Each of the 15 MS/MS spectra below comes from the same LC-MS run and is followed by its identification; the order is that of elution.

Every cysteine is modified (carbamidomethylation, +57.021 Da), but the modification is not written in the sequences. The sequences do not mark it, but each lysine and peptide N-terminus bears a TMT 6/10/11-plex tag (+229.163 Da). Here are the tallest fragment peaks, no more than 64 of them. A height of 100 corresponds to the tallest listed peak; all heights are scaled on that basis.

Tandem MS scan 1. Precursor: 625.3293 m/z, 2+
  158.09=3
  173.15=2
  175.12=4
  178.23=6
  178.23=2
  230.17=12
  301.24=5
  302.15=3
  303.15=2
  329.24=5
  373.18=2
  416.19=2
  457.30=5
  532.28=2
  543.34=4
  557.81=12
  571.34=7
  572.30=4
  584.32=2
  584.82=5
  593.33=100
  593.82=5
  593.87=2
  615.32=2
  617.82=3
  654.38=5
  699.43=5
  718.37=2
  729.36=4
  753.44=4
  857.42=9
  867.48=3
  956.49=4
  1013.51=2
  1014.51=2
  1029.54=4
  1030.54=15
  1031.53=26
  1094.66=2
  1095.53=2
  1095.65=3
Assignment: VQNM[+15.9949]VNSGR
Estimated probability: 90%
Theoretical neutral mass: 1248.6448 Da
Share of listed intensity explained: 62%
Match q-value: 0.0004
Observed mass: 1248.644 Da
Order not fixed by the main ion series: V5-G8
Fragment annotation:
- y1, 175.12
- y5, 532.28
- b1, 329.24
- b2, 457.30
- b3, 571.34
- b4, 718.37
- y1-NH3, 158.09
- y3-NH3, 302.15
- y4-NH3, 416.19
- y6-CH4SO, 615.32
- y7-CH4SO, 729.36
- y8-CH4SO, 857.42
- b4-CH4SO, 654.38
- b5-CH4SO, 753.44
- b6-CH4SO, 867.48
- a1, 301.24
- a3, 543.34
- precursor-CH4SO^2+, 593.33
- tag ion, 230.17

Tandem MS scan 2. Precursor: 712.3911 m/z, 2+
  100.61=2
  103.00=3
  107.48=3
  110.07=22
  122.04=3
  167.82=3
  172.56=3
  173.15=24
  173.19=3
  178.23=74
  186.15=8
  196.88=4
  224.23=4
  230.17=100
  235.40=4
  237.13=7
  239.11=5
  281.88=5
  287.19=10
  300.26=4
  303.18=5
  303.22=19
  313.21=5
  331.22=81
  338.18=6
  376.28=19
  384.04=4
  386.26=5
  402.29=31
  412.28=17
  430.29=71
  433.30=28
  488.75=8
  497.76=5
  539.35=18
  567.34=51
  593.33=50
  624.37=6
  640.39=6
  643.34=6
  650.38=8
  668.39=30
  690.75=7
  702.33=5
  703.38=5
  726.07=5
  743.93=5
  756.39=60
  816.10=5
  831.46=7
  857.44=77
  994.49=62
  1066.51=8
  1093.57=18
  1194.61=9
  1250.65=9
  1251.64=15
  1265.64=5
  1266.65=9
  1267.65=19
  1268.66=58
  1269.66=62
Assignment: TVHTYCGK
Estimated probability: 99%
Theoretical neutral mass: 1422.7695 Da
Share of listed intensity explained: 67%
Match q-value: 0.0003
Observed mass: 1422.768 Da
Order not fixed by the main ion series: none
Fragment annotation:
- y1, 376.28
- y2, 433.30
- y3, 593.33
- y4, 756.39
- y5, 857.44
- y6, 994.49
- y6^2+, 497.76
- y7, 1093.57
- b1, 331.22
- b2, 430.29
- b3, 567.34
- b4, 668.39
- b5, 831.46
- y6-H2O^2+, 488.75
- b2-H2O, 412.28
- b4-H2O, 650.38
- a1, 303.22
- a2, 402.29
- a3, 539.35
- a4, 640.39
- precursor-H2O^2+, 703.38
- int VH, 237.13
- int HT, 239.11
- int VHT, 338.18
- imm H, 110.07
- tag ion, 230.17

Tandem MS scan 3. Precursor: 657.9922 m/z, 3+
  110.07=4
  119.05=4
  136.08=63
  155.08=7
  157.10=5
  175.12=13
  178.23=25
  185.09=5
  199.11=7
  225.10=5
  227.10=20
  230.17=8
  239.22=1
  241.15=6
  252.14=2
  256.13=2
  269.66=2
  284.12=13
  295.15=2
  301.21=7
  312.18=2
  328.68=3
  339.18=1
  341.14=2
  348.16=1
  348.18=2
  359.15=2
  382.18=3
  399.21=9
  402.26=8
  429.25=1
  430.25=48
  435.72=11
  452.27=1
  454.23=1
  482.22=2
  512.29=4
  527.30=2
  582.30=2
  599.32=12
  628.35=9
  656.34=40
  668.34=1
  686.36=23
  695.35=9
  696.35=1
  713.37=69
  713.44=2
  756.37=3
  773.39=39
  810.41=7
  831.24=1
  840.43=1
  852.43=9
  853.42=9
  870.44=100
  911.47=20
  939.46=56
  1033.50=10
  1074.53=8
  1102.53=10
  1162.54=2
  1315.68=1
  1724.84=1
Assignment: AEPEGPEYPSSSISHR
Estimated probability: 99%
Theoretical neutral mass: 1970.9537 Da
Share of listed intensity explained: 91%
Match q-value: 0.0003
Observed mass: 1970.955 Da
Order not fixed by the main ion series: none
Fragment annotation:
- y1, 175.12
- y2, 312.18
- y3, 399.21
- y4, 512.29
- y5, 599.32
- y6, 686.36
- y7, 773.39
- y8, 870.44
- y8^2+, 435.72
- y9, 1033.50
- y10, 1162.54
- b1, 301.21
- b2, 430.25
- b3, 527.30
- b4, 656.34
- b5, 713.37
- b6, 810.41
- b7, 939.46
- b8, 1102.53
- y2-NH3, 295.15
- y3-NH3, 382.18
- y5-NH3, 582.30
- y6-H2O, 668.34
- y7-NH3, 756.37
- y8-H2O, 852.43
- y8-NH3, 853.42
- b5-H2O, 695.35
- a2, 402.26
- a4, 628.35
- a7, 911.47
- a8, 1074.53
- int GP, 155.08
- int PS-CO, 157.10
- int PS, 185.09
- int EP-CO, 199.11
- int SH, 225.10
- int EP, 227.10
- int PEG, 284.12
- int YPS, 348.16
- int PSSS, 359.15
- imm H, 110.07
- imm Y, 136.08
- tag ion, 230.17

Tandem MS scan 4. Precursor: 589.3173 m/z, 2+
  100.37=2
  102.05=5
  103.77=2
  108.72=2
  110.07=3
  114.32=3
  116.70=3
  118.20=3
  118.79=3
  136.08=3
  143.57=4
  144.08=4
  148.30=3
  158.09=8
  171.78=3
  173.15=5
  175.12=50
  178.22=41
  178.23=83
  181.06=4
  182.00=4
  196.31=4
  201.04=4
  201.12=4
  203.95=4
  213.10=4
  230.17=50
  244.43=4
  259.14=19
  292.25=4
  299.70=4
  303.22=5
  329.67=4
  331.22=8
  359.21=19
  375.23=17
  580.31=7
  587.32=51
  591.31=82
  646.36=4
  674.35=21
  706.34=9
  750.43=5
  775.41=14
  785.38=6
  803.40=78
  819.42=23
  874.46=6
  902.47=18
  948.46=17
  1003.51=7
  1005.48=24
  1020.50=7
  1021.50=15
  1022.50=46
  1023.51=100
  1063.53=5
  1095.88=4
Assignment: ELDSEVTR
Estimated probability: 99%
Theoretical neutral mass: 1176.6189 Da
Share of listed intensity explained: 53%
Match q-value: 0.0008
Observed mass: 1176.620 Da
Order not fixed by the main ion series: none
Fragment annotation:
- y1, 175.12
- y3, 375.23
- y5, 591.31
- y6, 706.34
- y7, 819.42
- b1, 359.21
- b3, 587.32
- b4, 674.35
- b5, 803.40
- b6, 902.47
- b7, 1003.51
- y1-NH3, 158.09
- y2-NH3, 259.14
- b5-H2O, 785.38
- a1, 331.22
- a4, 646.36
- a5, 775.41
- precursor-H2O^2+, 580.31
- int VT, 201.12
- imm E, 102.05
- tag ion, 230.17

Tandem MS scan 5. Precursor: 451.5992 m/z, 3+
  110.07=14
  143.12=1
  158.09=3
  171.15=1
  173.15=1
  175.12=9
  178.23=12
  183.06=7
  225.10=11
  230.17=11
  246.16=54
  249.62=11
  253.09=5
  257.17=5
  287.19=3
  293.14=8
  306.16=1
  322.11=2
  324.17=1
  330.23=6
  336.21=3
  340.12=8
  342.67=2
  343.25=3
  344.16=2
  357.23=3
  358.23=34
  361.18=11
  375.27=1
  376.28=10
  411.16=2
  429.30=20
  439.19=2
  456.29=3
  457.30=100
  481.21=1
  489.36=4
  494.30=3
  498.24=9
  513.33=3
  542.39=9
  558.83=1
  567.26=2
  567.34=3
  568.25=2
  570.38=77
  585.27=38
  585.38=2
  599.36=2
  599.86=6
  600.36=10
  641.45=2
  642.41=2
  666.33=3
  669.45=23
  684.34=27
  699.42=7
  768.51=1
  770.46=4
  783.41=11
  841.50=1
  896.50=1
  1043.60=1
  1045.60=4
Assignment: GAVIVVSHDAR
Estimated probability: 99%
Theoretical neutral mass: 1351.7775 Da
Share of listed intensity explained: 83%
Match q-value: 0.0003
Observed mass: 1351.776 Da
Order not fixed by the main ion series: none
Fragment annotation:
- y1, 175.12
- y2, 246.16
- y3, 361.18
- y4, 498.24
- y4^2+, 249.62
- y5, 585.27
- y5^2+, 293.14
- y6, 684.34
- y6^2+, 342.67
- y7, 783.41
- y8, 896.50
- b1, 287.19
- b2, 358.23
- b3, 457.30
- b4, 570.38
- b5, 669.45
- b6, 768.51
- y1-NH3, 158.09
- y3-NH3, 344.16
- y4-NH3, 481.21
- y5-H2O, 567.26
- y5-NH3, 568.25
- y6-H2O, 666.33
- a2, 330.23
- a3, 429.30
- a4, 542.39
- a5, 641.45
- int SH, 225.10
- int HD, 253.09
- int VSH-H2O, 306.16
- int SHD-H2O, 322.11
- int VSH, 324.17
- int SHD, 340.12
- int SHDA, 411.16
- int VSHD, 439.19
- imm H, 110.07
- tag ion, 230.17

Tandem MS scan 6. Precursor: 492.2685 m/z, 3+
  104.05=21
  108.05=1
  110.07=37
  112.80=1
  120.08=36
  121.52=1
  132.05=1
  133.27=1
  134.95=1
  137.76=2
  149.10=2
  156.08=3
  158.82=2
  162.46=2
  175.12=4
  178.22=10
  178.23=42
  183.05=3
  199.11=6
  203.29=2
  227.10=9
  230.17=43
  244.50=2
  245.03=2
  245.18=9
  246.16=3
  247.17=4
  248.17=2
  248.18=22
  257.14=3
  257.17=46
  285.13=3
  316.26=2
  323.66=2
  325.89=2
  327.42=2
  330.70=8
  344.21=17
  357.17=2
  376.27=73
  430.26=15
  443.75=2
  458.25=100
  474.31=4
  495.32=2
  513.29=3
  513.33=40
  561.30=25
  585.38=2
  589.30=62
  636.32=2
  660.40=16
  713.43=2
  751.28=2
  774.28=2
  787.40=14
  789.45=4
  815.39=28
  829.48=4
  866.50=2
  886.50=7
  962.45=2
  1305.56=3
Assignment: NNMPEFHK
Estimated probability: 99%
Theoretical neutral mass: 1473.7804 Da
Share of listed intensity explained: 80%
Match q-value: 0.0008
Observed mass: 1473.784 Da
Order not fixed by the main ion series: none
Fragment annotation:
- y1, 376.27
- y2, 513.33
- y2^2+, 257.17
- y3, 660.40
- y3^2+, 330.70
- y4, 789.45
- y5, 886.50
- y5^2+, 443.75
- b1, 344.21
- b2, 458.25
- b3, 589.30
- b5, 815.39
- b6, 962.45
- y2-H2O, 495.32
- a2, 430.26
- a3, 561.30
- a5, 787.40
- int PE-CO, 199.11
- int PE, 227.10
- int FH-CO, 257.14
- int FH, 285.13
- imm M, 104.05
- imm H, 110.07
- imm F, 120.08
- tag ion, 230.17

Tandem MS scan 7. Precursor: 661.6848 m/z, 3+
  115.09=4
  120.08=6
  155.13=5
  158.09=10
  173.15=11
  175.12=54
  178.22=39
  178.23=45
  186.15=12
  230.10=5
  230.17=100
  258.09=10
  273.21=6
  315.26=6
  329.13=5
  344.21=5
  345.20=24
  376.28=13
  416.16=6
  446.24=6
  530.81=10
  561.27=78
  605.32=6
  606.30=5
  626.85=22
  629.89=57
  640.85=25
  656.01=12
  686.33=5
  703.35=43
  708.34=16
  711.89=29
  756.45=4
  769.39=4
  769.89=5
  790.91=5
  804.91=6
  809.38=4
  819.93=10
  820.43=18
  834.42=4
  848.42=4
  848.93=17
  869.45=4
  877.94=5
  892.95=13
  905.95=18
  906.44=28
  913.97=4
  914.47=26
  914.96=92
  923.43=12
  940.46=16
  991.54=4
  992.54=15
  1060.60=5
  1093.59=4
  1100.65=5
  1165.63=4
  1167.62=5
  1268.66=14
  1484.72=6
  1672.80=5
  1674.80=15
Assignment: DTDFTNKPCASLR
Estimated probability: 99%
Theoretical neutral mass: 1982.0297 Da
Share of listed intensity explained: 47%
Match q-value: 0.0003
Observed mass: 1982.033 Da
Order not fixed by the main ion series: none
Fragment annotation:
- y1, 175.12
- y5, 606.30
- y6, 703.35
- y7, 1060.60
- y7^2+, 530.81
- y10^2+, 711.89
- y12^2+, 819.93
- b1, 345.20
- b2, 446.24
- b3, 561.27
- b4, 708.34
- b5, 809.38
- b6, 923.43
- b7^2+, 640.85
- b9^2+, 769.39
- b10^2+, 804.91
- b11^2+, 848.42
- y1-NH3, 158.09
- y6-NH3, 686.33
- precursor-NH3^3+, 656.01
- int PCA, 329.13
- int PCAS, 416.16
- imm F, 120.08
- tag ion, 230.17
- b9^2+ M+1, 769.89
- y12^2+ M+1, 820.43

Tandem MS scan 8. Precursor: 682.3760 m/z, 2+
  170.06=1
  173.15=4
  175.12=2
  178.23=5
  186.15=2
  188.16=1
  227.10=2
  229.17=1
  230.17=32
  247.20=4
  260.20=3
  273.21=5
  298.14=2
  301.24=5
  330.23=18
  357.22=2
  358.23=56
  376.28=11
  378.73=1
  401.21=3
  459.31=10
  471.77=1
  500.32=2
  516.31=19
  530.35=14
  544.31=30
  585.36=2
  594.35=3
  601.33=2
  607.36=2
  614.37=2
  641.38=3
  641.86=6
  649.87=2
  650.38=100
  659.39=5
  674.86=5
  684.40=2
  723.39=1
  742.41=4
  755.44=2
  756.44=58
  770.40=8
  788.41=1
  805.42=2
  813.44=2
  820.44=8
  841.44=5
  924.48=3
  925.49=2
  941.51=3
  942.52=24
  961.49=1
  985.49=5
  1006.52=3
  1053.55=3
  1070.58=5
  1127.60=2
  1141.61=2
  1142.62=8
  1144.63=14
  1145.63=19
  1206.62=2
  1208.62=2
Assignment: QWPEAM[+15.9949]K
Estimated probability: 99%
Theoretical neutral mass: 1362.7372 Da
Share of listed intensity explained: 74%
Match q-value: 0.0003
Observed mass: 1362.737 Da
Order not fixed by the main ion series: none
Fragment annotation:
- y1, 376.28
- y3, 594.35
- y4, 723.39
- y5, 820.44
- y6, 1006.52
- b1, 358.23
- b2, 544.31
- b4, 770.40
- b5, 841.44
- y2-CH4SO, 459.31
- y3-CH4SO, 530.35
- y4-CH4SO, 659.39
- y5-CH4SO, 756.44
- y6-CH4SO, 942.52
- b6-CH4SO, 924.48
- a1, 330.23
- a2, 516.31
- a4, 742.41
- a5, 813.44
- precursor-CH4SO^2+, 650.38
- int PEA, 298.14
- tag ion, 230.17

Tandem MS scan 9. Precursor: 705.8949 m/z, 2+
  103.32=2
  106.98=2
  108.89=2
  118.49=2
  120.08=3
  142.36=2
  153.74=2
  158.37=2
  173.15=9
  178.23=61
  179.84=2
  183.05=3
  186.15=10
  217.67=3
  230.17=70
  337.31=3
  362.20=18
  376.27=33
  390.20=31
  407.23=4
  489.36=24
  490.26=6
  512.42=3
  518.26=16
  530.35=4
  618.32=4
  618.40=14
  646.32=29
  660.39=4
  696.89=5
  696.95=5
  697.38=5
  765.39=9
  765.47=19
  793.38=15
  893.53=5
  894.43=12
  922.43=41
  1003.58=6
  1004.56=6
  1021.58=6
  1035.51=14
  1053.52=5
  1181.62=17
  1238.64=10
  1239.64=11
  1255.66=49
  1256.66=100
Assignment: CQQFELK
Estimated probability: 99%
Theoretical neutral mass: 1409.7743 Da
Share of listed intensity explained: 55%
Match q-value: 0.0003
Observed mass: 1409.775 Da
Order not fixed by the main ion series: none
Fragment annotation:
- y1, 376.27
- y2, 489.36
- y3, 618.40
- y4, 765.47
- y5, 893.53
- y6, 1021.58
- b1, 390.20
- b2, 518.26
- b3, 646.32
- b4, 793.38
- b5, 922.43
- b6, 1035.51
- y6-H2O, 1003.58
- y6-NH3, 1004.56
- a1, 362.20
- a2, 490.26
- a3, 618.32
- a4, 765.39
- a5, 894.43
- precursor-H2O^2+, 696.89
- precursor-NH3^2+, 697.38
- imm F, 120.08
- tag ion, 230.17

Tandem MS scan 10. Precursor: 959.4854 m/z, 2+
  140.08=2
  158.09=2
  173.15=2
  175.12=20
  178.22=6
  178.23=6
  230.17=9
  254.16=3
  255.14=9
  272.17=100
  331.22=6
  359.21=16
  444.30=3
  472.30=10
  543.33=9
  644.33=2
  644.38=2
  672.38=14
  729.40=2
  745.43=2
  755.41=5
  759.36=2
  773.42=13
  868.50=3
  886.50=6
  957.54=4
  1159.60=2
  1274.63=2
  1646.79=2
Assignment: ELAETIASDDGTVDPR
Estimated probability: 99%
Theoretical neutral mass: 1916.9530 Da
Share of listed intensity explained: 94%
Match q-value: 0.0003
Observed mass: 1916.956 Da
Order not fixed by the main ion series: S8-D9, G11-D14
Fragment annotation:
- y1, 175.12
- y2, 272.17
- y6, 644.33
- y7, 759.36
- b1, 359.21
- b2, 472.30
- b3, 543.33
- b4, 672.38
- b5, 773.42
- b6, 886.50
- b7, 957.54
- b9, 1159.60
- b10, 1274.63
- b14, 1646.79
- y1-NH3, 158.09
- y2-H2O, 254.16
- y2-NH3, 255.14
- b5-H2O, 755.41
- b6-H2O, 868.50
- a1, 331.22
- a2, 444.30
- a4, 644.38
- a5, 745.43
- tag ion, 230.17

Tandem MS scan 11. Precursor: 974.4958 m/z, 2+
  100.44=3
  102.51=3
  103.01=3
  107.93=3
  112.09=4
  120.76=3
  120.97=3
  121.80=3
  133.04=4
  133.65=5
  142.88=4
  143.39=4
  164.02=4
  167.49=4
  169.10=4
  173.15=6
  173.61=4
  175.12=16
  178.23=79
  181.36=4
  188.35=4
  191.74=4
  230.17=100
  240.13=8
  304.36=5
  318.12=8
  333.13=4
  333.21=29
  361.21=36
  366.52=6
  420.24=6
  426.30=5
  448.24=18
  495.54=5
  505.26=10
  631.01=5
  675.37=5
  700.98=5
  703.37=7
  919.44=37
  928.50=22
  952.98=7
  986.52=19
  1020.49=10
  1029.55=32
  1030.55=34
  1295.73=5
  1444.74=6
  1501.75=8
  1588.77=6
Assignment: MSGPTTDTPAAIQICR
Estimated probability: 90%
Theoretical neutral mass: 1946.9757 Da
Share of listed intensity explained: 62%
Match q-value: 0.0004
Observed mass: 1946.977 Da
Order not fixed by the main ion series: P4-T5, T6-D7, P9-C15
Fragment annotation:
- y1, 175.12
- y8, 928.50
- y9, 1029.55
- b1, 361.21
- b2, 448.24
- b3, 505.26
- b5, 703.37
- b7, 919.44
- b8, 1020.49
- y2-NH3, 318.12
- a1, 333.21
- a2, 420.24
- a5, 675.37
- int PAA, 240.13
- imm R-NH3, 112.09
- imm C(cam), 133.04
- tag ion, 230.17
- y9 M+1, 1030.55

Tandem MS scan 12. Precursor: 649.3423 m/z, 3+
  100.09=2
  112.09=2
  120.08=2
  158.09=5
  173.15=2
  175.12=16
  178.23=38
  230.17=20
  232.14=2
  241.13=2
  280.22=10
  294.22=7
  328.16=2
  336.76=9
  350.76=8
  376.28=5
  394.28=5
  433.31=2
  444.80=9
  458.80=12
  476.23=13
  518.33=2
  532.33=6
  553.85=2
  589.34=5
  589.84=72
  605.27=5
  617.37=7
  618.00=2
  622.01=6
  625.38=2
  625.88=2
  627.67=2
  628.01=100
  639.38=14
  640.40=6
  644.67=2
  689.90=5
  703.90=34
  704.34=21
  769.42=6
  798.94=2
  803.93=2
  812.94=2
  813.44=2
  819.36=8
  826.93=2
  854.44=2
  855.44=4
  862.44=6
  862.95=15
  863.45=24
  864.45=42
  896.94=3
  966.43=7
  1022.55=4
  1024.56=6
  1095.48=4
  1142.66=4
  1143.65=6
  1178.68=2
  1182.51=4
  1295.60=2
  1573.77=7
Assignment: KLSEFDVEMSM[+15.9949]R
Estimated probability: 90%
Other candidates: KLSEFDVEM[+15.9949]SMR (prob. 10%)
Same sequence; the site is what is uncertain.
Theoretical neutral mass: 1945.0055 Da
Share of listed intensity explained: 60%
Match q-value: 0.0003
Observed mass: 1945.005 Da
Order not fixed by the main ion series: none
Fragment annotation for the leading candidate:
- y1, 175.12
- b1^2+, 294.22
- b2^2+, 350.76
- b3^2+, 394.28
- b4^2+, 458.80
- b5^2+, 532.33
- b6, 1178.68
- b6^2+, 589.84
- b7^2+, 639.38
- b8^2+, 703.90
- b9^2+, 769.42
- b10^2+, 812.94
- y1-NH3, 158.09
- y4-CH4SO, 476.23
- y5-CH4SO, 605.27
- y6-CH4SO, 704.34
- y7-CH4SO, 819.36
- y8-CH4SO, 966.43
- y9-CH4SO, 1095.48
- y10-CH4SO, 1182.51
- y11-CH4SO, 1295.60
- b10-H2O^2+, 803.93
- precursor-CH4SO^3+, 628.01
- imm R-NH3, 112.09
- imm F, 120.08
- tag ion, 230.17
- b10^2+ M+1, 813.44

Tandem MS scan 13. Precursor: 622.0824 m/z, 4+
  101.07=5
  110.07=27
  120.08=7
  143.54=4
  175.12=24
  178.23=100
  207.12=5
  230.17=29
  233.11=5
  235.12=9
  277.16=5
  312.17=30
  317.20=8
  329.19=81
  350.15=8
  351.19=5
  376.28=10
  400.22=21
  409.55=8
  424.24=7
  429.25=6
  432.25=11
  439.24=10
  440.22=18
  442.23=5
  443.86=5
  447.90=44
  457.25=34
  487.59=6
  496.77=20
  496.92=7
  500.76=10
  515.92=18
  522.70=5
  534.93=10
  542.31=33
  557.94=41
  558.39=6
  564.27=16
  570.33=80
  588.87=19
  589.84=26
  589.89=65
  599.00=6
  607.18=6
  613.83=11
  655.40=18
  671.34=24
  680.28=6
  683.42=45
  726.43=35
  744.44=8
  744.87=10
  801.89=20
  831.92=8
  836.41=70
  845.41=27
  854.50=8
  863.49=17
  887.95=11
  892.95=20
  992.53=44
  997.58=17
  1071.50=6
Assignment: SPQIAHEPHDFGGSLLLQPGR
Estimated probability: 99%
Theoretical neutral mass: 2484.3076 Da
Share of listed intensity explained: 68%
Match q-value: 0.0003
Observed mass: 2484.300 Da
Order not fixed by the main ion series: P2-Q3, P8-H9, P19-G20
Fragment annotation:
- y1, 175.12
- y3, 329.19
- y4, 457.25
- y5, 570.33
- y6, 683.42
- y10, 997.58
- b1, 317.20
- b3, 542.31
- b4, 655.40
- b5, 726.43
- b6, 863.49
- b6^2+, 432.25
- b7, 992.53
- b7^2+, 496.77
- b9^2+, 613.83
- b9^3+, 409.55
- b10^2+, 671.34
- b10^3+, 447.90
- b11^2+, 744.87
- b11^3+, 496.92
- b12^3+, 515.92
- b13^2+, 801.89
- b13^3+, 534.93
- b14^2+, 845.41
- y3-NH3, 312.17
- y4-H2O, 439.24
- y4-NH3, 440.22
- y5-NH3^2+, 277.16
- b14-H2O^2+, 836.41
- b15-H2O^2+, 892.95
- int PH-CO, 207.12
- int PH, 235.12
- int PHD, 350.15
- imm Q, 101.07
- imm H, 110.07
- imm F, 120.08
- tag ion, 230.17

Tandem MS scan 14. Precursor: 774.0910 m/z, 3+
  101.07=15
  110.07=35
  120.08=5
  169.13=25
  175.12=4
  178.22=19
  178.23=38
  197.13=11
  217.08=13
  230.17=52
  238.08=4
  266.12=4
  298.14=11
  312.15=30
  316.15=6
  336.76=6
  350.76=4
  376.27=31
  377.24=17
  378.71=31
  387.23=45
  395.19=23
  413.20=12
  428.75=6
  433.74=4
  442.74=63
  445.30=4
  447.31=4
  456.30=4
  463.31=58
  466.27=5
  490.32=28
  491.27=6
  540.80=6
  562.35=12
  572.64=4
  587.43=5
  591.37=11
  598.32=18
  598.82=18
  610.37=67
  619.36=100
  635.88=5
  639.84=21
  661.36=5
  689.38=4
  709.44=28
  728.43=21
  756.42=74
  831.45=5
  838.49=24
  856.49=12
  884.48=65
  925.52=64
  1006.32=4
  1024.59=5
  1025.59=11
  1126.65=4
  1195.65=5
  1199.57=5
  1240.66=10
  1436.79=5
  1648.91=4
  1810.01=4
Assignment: FLEHQPVDTVSEVFSK
Estimated probability: 99%
Theoretical neutral mass: 2319.2516 Da
Share of listed intensity explained: 81%
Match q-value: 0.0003
Observed mass: 2319.251 Da
Order not fixed by the main ion series: none
Fragment annotation:
- y1, 376.27
- y2, 463.31
- y3, 610.37
- y4, 709.44
- y5, 838.49
- y6, 925.52
- y7, 1024.59
- y9, 1240.66
- y11, 1436.79
- b1, 377.24
- b2, 490.32
- b3, 619.36
- b4, 756.42
- b4^2+, 378.71
- b5, 884.48
- b5^2+, 442.74
- b6^2+, 491.27
- b7^2+, 540.80
- b8^2+, 598.32
- y2-H2O, 445.30
- y10-H2O^2+, 661.36
- b5-H2O^2+, 433.74
- b9-H2O^2+, 639.84
- a3, 591.37
- a4, 728.43
- a5, 856.49
- int PV-CO, 169.13
- int PV, 197.13
- int DT, 217.08
- int HQ, 266.12
- int VDT-H2O, 298.14
- int PVD, 312.15
- int VDT, 316.15
- int PVDT, 413.20
- imm Q, 101.07
- imm H, 110.07
- imm F, 120.08
- tag ion, 230.17
- b8^2+ M+1, 598.82

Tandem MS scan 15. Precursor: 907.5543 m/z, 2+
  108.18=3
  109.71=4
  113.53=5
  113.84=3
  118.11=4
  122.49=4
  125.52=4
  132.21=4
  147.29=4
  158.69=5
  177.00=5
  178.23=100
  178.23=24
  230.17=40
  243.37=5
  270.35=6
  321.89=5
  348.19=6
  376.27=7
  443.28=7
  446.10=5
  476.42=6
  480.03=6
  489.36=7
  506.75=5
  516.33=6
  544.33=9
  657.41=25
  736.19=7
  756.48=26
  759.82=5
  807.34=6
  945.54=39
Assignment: VNTIVIPETELK
Estimated probability: 99%
Theoretical neutral mass: 1813.0966 Da
Share of listed intensity explained: 42%
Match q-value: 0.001
Observed mass: 1813.094 Da
Order not fixed by the main ion series: V1-N2, P7-E10
Fragment annotation:
- y1, 376.27
- y2, 489.36
- y6, 945.54
- b2, 443.28
- b3, 544.33
- b4, 657.41
- b5, 756.48
- a3, 516.33
- tag ion, 230.17

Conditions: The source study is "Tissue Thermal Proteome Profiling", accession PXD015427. Sample source (organism): Rattus norvegicus. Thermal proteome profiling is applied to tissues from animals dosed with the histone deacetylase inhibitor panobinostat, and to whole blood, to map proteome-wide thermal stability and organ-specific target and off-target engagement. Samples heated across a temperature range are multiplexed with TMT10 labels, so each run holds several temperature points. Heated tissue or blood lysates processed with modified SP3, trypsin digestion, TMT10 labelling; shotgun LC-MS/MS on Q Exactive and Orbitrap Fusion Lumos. enzyme=trypsin. MS/MS fragmentation: HCD.